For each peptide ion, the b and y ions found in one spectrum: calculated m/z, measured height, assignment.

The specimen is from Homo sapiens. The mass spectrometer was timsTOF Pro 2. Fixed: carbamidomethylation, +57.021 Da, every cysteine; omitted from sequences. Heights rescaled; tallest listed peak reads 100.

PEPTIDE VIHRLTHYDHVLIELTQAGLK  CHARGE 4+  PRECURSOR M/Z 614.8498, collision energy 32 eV
350.219[29] <b3+>
388.255[30] <y4+>
429.259[54] <b7++>
486.790[53] <y9++>
516.314[25] <y5+>
568.304[55] <b9++>
617.362[34] <y6+>
636.833[47] <b10++>
686.368[100] <b11++>
730.446[47] <y7+>
742.910[48] <b12++>
799.452[20] <b13++>
859.488[34] <y8+>
863.973[49] <b14++>
972.572[40] <y9+>
1020.574[18] <b8+>
1085.656[28] <y10+>
1135.601[16] <b9+>

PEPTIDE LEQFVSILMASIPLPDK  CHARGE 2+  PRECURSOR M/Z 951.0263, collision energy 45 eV
359.193[46] <y3+>
518.261[80] <b4+>
569.329[89] <y5+>
617.329[82] <b5+>
682.413[85] <y6+>
769.445[92] <y7+>
817.445[78] <b7+>
840.483[60] <y8+>
971.523[100] <y9+>
1061.570[26] <b9+>
1084.607[85] <y10+>
1132.607[55] <b10+>

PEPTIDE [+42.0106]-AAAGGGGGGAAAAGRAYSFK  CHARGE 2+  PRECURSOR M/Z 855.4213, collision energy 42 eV
256.129[43] <b3+>
294.181[59] <y2+>
313.151[55] <b4+>
370.172[39] <b5+>
381.213[71] <y3+>
427.194[100] <b6+>
484.215[47] <b7+>
541.237[47] <b8+>
544.277[43] <y4+>
598.258[43] <b9+>
615.314[38] <y5+>
669.295[35] <b10+>
740.332[34] <b11+>
811.369[68] <b12+>
828.436[42] <y7+>
899.473[38] <y8+>
970.510[54] <y9+>
1041.548[58] <y10+>
1112.585[36] <y11+>
1166.566[68] <b16+>
1169.606[62] <y12+>
1226.628[29] <y13+>
1283.649[46] <y14+>
1329.629[64] <b17+>
1340.671[38] <y15+>
1397.692[31] <y16+>
1416.661[22] <b18+>
1454.714[25] <y17+>
1525.751[29] <y18+>

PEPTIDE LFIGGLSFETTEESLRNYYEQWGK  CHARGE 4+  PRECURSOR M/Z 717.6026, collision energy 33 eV
261.160[28] <b2+>
488.287[33] <b5+>
601.371[49] <b6+>
622.296[36] <y9++>
647.315[30] <y5+>
678.838[31] <y10++>
688.403[41] <b7+>
722.354[65] <y11++>
786.876[64] <y12++>
810.378[35] <y6+>
835.471[28] <b8+>
851.397[29] <y13++>
901.921[71] <y14++>
947.981[25] <b17++>
952.445[100] <y15++>
964.514[25] <b9+>
1016.966[33] <y16++>
1065.562[4] <b10+>
1087.484[21] <y8+>
1090.500[51] <y17++>
1134.016[48] <y18++>
1243.585[4] <y9+>
1247.580[36] <y21++>

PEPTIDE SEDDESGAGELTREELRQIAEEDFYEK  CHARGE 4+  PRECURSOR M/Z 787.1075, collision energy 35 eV
217.082[100] <b2+>
332.109[43] <b3+>
447.136[56] <b4+>
576.178[34] <b5+>
586.287[63] <y4+>
663.210[41] <b6+>
714.344[84] <y11++>
720.232[53] <b7+>
791.269[35] <b8+>
830.357[43] <y6+>
1058.493[29] <b19++>
1094.012[96] <b20++>
1213.595[41] <y20++>

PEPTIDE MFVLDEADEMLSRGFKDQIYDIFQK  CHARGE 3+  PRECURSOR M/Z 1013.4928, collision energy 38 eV
279.116[100] <b2+>
422.240[51] <y3+>
535.324[35] <y4+>
606.296[60] <b5+>
921.402[21] <b8+>
929.497[60] <y15++>
995.017[34] <y16++>
1059.538[44] <y17++>
1152.570[39] <y19++>
1252.577[57] <b21++>
1331.147[30] <y22++>
1380.681[53] <y23++>

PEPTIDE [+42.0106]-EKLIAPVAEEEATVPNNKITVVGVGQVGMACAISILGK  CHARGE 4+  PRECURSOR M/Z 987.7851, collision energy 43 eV
317.218[27] <y3+>
397.245[35] <b7++>
430.302[38] <y4+>
517.334[100] <y5+>
630.419[40] <y6+>
674.360[75] <y13++>
701.456[40] <y7+>
780.915[39] <y16++>
830.450[46] <y17++>
861.486[40] <y8+>
879.984[57] <y18++>
930.508[65] <y19++>
932.523[47] <y9+>
987.050[47] <y20++>
988.520[28] <b18++>
1063.564[47] <y10+>
1095.586[38] <b20++>
1120.585[64] <y11+>
1122.604[32] <b10+>
1145.120[52] <b21++>
1213.667[6] <y24++>
1219.654[28] <y12+>
1301.210[38] <b25++>
1347.712[23] <y13+>
1404.734[30] <y14+>
1503.802[43] <y15+>
1522.800[15] <b14+>
1560.824[35] <y16+>

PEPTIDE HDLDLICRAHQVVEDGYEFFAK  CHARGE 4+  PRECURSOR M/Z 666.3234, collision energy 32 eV
365.218[17] <y3+>
402.700[16] <y6++>
481.204[36] <b4+>
488.724[18] <y8++>
512.256[9] <b8++>
512.287[48] <y4+>
547.774[28] <b9++>
553.245[19] <y9++>
594.288[18] <b5+>
602.780[17] <y10++>
616.304[44] <b10++>
641.329[38] <y5+>
652.314[20] <y11++>
680.333[65] <b11++>
707.372[14] <b6+>
729.867[100] <b12++>
779.401[27] <b13++>
804.393[21] <y6+>
843.923[20] <b14++>
861.414[42] <y7+>
901.436[16] <b15++>
929.947[18] <b16++>
976.441[53] <y8+>
978.457[16] <y16++>
1011.479[15] <b17++>
1076.000[10] <b18++>
1094.541[15] <b9+>
1105.484[45] <y9+>
1149.534[16] <b19++>
1204.552[13] <y10+>
1205.597[4] <y20++>
1231.600[9] <b10+>
1303.620[13] <y11+>